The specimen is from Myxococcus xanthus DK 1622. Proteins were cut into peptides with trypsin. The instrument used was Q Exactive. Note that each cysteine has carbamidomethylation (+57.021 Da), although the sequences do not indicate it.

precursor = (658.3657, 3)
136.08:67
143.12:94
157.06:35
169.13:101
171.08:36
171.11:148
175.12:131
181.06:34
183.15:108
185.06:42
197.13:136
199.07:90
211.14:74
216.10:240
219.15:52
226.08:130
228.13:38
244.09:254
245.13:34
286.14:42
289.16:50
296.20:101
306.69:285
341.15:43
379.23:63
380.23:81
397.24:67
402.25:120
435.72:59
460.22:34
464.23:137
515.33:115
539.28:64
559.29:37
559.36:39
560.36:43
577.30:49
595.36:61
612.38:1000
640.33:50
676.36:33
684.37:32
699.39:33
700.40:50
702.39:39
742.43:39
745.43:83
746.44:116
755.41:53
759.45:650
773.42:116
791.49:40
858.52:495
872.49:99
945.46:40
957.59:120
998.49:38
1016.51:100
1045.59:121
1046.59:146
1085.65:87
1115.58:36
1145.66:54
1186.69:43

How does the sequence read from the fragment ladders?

Neutral precursor mass: 1972.075 Da, from m/z 658.3657 at charge 3+.

For the y series, read from the C-terminus and start from water plus a proton (19.018):
y1 175.12: +156.10 = R
y2 289.16: +114.04 = N
y3 402.25: +113.09 = L/I
y4 515.33: +113.08 = L/I
y5 612.38: +97.05 = P
y6 759.45: +147.07 = F
y7 858.52: +99.07 = V
y8 957.59: +99.07 = V
y? 1085.65: +128.06 = a gap, perhaps Q, or A + G
y? 1186.69: +101.04 = T
From the final y ion to the full peptide (MH+): 786.39 = unidentified residues

From a start of one proton (1.007), the b ions read from the N-terminal end:
b2 244.09: +243.08 = a gap, perhaps D + Q, or E + N, or G + W
b3 341.15: +97.06 = P
b5 539.28: +198.13 = maybe V + V
b6 640.33: +101.05 = T
b? 945.46: +305.13 = unidentified residues
b? 1016.51: +71.05 = A
b? 1115.58: +99.07 = V

Given the precursor mass, the b ion at 640.33 and the y ion at 1186.69 break bonds that are 147.07 apart: F
Given the precursor mass, the b ion at 945.46 and the y ion at 1085.65 break bonds that are 57.02 apart: G

Reading, N- to C-terminus: [243.08 Da]P[198.13 Da]TFTGAVVFPLLNR (unresolved stretches are given as masses). Any L could be I.

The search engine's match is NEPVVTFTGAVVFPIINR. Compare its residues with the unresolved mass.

243.08: NE, 243.086 by calculation
198.13: VV, 198.137 by calculation
Whole peptide: calculated 1972.078 Da, measured 1972.075.

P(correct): 99%
Annotation: int AV-28 (143.12), int PV-28 (169.13), int AV (171.11), y1 (175.12), int PI-28 (183.15), int PV (197.13), int PI (211.14), a2 (216.10), b2-18 (226.08), int IN (228.13), b2 (244.09), int FP (245.13), y2 (289.16), int PVV (296.20), y5^2 (306.69), b3 (341.15), y6^2 (380.23), int PVVT (397.24), y3 (402.25), y4 (515.33), b5 (539.28), y5-17 (595.36), y5 (612.38), b6 (640.33), y6-17 (742.43), y6 (759.45), y7 (858.52), b9 (945.46), y8 (957.59), b10-18 (998.49), b10 (1016.51), y10 (1085.65), b11 (1115.58), y11 (1186.69)